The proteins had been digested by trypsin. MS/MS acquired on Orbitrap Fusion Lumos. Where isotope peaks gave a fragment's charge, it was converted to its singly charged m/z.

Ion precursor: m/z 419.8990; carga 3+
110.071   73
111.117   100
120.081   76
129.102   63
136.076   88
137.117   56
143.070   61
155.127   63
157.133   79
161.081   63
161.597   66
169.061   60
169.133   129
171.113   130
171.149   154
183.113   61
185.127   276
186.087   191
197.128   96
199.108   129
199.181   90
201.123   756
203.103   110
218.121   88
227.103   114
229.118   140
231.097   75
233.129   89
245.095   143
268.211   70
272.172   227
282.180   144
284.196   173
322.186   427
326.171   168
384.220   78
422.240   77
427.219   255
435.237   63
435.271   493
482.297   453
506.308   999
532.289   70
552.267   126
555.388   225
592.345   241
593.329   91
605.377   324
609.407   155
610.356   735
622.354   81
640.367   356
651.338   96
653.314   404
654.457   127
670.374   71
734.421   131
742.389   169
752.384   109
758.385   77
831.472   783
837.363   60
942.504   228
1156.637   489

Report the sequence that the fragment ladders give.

With a charge of 3+, the precursor at m/z 419.8990 amounts to 1256.675 Da as a neutral molecule.

y series from the C-terminal end, starting value H2O + H+ (19.018):
y1 185.127: +166.109 = R(+10.01)
y2 322.186: +137.059 = H
y3 435.271: +113.085 = L/I
y4 506.308: +71.037 = A
y5 605.377: +99.069 = V
y6 734.421: +129.044 = E
y7 831.472: +97.051 = P
y(n) 1156.637: +325.165 = a gap of unknown composition
Spacing between the final y ion and MH+: 101.05 = T

b series, read from the N-terminus, beginning at a proton (1.007):
b2 199.108: +198.101 = a gap, perhaps P + T
b4 427.219: +228.111 = a gap, perhaps D + L/I, or E + V, or M + P
b6 653.314: +226.095 = a gap, perhaps E + P
b7 752.384: +99.070 = V

Given the precursor mass, the b ion at 199.108 and the y ion at 1156.637 break bonds that are 97.06 apart: P

These steps get as far as TP(228.111 Da)PEVALHR(+10.01), leaving the gaps open. Mass does not tell L from I, so L stands for either.

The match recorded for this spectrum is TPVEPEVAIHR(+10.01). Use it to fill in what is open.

228.111 Da is VE, whose residues add up to 228.111.
Whole peptide: calculated 1256.675 Da, measured 1256.675.

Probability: 0.99
Marked peaks: imm H at 110.071, y2^2 at 161.597, PV-CO internal at 169.133, a2 at 171.113, y1 at 185.127, PV internal at 197.128, b2 at 199.108, VE-CO internal at 201.123, EP internal at 227.103, VE internal at 229.118, VAI internal at 284.196, y2 at 322.186, PVE internal at 326.171, b4 at 427.219, y3 at 435.271, y4 at 506.308, PVEPE internal at 552.267, y5 at 605.377, PVEPEV internal at 651.338, b6 at 653.314, y6 at 734.421, b7 at 752.384, y7 at 831.472, y8-H2O at 942.504, y10 at 1156.637